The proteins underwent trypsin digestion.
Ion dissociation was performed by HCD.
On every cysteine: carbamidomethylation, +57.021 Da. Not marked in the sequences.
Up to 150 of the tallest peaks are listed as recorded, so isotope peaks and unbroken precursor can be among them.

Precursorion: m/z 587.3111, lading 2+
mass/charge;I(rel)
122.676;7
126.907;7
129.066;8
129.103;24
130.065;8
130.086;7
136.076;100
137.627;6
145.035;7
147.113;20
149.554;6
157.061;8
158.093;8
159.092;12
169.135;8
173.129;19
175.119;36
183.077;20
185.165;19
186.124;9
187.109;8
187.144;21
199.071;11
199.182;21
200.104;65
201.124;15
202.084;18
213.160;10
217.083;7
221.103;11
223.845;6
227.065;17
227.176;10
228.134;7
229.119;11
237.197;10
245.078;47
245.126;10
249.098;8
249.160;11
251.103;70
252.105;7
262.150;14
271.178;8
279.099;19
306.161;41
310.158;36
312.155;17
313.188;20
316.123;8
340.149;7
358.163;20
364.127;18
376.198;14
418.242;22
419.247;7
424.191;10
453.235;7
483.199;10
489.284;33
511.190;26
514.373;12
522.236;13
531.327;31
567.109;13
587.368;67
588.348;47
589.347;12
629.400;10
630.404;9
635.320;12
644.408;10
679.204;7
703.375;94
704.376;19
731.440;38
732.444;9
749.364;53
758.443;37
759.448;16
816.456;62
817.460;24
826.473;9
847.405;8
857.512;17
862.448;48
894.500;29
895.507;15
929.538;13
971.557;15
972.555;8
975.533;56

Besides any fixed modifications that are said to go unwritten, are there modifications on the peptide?
No, none.

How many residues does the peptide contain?
Residues: 10.

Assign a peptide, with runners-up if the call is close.
EDIIDVINSR (prob. 99%)

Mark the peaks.
y6 (703.375), y7 (816.456), b2 (245.078), y1 (175.119), y4 (489.284), y7 isotope (817.460), b3 (358.163), y6 isotope (704.376), b2-H2O (227.065), y3 (376.198), y2 (262.150), y8 (929.538), y2-NH3 (245.126), y1-NH3 (158.093), b4-H2O (453.235), b3-H2O (340.149), a2 (217.083)
Apparently also in the isolation window: DYYSILGVSR [z=2] - b2 (279.099), y4 (418.242), y5 (531.327), y6 (644.408), y7 (731.440)